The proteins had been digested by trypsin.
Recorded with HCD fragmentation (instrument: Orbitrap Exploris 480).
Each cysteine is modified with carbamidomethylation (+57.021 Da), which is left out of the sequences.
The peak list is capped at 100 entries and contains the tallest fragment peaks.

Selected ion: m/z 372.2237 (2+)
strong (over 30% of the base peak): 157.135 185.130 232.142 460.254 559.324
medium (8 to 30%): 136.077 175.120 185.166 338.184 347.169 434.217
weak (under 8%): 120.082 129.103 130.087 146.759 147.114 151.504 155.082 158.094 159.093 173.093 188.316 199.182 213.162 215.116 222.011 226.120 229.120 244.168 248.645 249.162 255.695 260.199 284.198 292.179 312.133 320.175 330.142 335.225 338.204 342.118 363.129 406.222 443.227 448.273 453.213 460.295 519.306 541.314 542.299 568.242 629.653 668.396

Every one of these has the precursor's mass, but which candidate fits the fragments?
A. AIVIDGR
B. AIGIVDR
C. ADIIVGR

(A)
b and y ions matched in the spectrum: 7 for A, 3 for B and 2 for C.

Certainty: very strong
Peak assignments:
mz,ion
175.12,y1
232.14,y2
347.17,y3
460.25,y4
559.32,y5
185.13,b2
284.20,b3
158.09,y1-NH3
215.12,y2-NH3
330.14,y3-NH3
443.23,y4-NH3
541.31,y5-H2O
542.30,y5-NH3
157.14,a2
185.17,int. IV-CO
213.16,int. IV
229.12,int. ID